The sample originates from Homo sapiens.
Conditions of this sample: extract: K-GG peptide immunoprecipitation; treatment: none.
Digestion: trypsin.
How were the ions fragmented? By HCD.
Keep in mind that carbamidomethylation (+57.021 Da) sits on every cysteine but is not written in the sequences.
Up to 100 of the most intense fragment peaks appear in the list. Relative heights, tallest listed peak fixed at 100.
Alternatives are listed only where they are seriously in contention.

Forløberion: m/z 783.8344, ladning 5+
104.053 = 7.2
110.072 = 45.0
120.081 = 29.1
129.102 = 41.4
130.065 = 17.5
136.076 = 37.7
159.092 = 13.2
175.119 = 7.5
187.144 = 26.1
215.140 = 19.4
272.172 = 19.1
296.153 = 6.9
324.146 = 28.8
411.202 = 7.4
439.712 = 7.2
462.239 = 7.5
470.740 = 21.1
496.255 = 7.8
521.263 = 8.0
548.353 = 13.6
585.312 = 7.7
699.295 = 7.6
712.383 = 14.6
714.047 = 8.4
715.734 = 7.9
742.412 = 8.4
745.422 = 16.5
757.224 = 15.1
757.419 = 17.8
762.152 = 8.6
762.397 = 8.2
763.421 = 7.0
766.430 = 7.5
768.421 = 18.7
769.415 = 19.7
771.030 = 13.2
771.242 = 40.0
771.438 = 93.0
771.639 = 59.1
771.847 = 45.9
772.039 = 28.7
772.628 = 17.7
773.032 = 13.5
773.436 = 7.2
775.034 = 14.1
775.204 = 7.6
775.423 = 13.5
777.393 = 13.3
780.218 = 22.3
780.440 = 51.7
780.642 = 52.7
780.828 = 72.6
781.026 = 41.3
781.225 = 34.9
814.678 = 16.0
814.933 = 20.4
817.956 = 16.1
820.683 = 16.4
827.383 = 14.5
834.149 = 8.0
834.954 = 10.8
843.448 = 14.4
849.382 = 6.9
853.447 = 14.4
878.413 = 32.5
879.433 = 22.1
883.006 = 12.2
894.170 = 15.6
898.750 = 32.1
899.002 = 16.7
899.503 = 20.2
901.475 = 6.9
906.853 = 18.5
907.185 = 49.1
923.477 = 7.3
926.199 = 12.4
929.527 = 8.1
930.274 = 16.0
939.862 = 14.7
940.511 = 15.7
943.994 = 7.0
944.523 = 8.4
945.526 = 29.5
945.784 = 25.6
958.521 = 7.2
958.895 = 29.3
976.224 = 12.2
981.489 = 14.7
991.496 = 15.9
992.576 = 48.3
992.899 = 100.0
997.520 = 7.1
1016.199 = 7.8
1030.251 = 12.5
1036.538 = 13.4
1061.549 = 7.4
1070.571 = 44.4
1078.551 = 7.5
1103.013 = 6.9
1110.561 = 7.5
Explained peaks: y1 +R = 175.12, y4 +IFL = 548.35, y21(3+) = 834.15, y23(3+) +FA = 906.85, y24(3+) +V = 939.86, y25(3+) +G = 958.90, y26(3+) +T = 992.58, y27(3+) +L = 1030.25, b2 +HW = 324.15, b5 +M[+15.9949]LD = 699.30, b6 +K = 827.38, b7(2+) +L = 470.74, b8(2+) +T = 521.26, b14(2+) = 834.95, b18-17(2+) = 997.52, a2 = 296.15, p-64(5+) = 771.03, p-18(5+) = 780.22, p-17(5+) = 780.44, immonium M = 104.05, immonium H = 110.07, immonium F = 120.08, immonium W = 159.09, p-17(5+)+i = 780.64, y23(3+)+i = 907.19
Ranking:
* HWM[+15.9949]LDKLTGVFAPRPSTGPHKLRECLPLIIFLR, 90%
PTMs: oxidation on M3 | Molecular formula: C181H288N50O43S2 | Mass error: +0.7 ppm | From protein: Small ribosomal subunit protein eS4, X isoform (RPS4X, P62701) | Residues: 17-49 | Precursor neutral mass: 3914.136 Da | Stretches of unproven order: H1-W2, M3-D5, F11-A12, P13-R14, P15-I29, I30-L32